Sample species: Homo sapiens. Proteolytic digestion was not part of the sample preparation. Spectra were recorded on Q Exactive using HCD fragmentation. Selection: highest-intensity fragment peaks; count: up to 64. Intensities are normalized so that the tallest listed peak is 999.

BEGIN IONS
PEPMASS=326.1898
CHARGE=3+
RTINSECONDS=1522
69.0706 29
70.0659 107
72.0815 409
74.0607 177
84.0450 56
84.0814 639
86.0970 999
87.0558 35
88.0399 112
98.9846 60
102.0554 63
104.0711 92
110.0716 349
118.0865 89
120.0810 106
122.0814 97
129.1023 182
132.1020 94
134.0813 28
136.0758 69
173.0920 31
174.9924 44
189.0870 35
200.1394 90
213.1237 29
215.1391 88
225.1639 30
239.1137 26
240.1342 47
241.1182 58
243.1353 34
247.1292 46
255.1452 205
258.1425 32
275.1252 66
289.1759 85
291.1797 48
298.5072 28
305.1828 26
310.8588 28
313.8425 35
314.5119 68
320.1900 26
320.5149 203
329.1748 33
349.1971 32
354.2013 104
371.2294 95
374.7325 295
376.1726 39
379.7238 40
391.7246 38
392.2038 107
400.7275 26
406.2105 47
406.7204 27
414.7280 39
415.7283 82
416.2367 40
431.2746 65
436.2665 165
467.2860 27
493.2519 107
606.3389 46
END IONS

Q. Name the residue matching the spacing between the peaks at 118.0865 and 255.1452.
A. Subtraction gives 137.0587, which matches the residue mass of histidine (H) (137.0589).

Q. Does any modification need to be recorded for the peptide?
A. No reportable modification.

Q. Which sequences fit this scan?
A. KELLTHHV
How sure: firm, 99%
Alternative assignments: nothing close

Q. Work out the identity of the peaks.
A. 86.0970 -> immonium L/I, 84.0814 -> immonium K-NH3, 72.0815 -> immonium V, 110.0716 -> immonium H, 255.1452 -> y2, 320.5149 -> precursor-NH3 3+, 74.0607 -> immonium T, 493.2519 -> y4, 392.2038 -> y3, 354.2013 -> b3-NH3, 371.2294 -> b3, 118.0865 -> y1, 215.1391 -> LT internal, 415.7283 -> y7-H2O 2+, 275.1252 -> HH internal, 102.0554 -> immonium E, 241.1182 -> b2-NH3, 84.0450 -> immonium E-H2O, 240.1342 -> b2-H2O, 606.3389 -> y5, 247.1292 -> y4 2+, 376.1726 -> THH internal, 243.1353 -> EL internal, 258.1425 -> b2, 467.2860 -> b4-NH3, 320.1900 -> precursor-H2O 3+, 239.1137 -> TH internal

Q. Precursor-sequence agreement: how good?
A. Expected m/z 326.1907; deviation -2.7 ppm.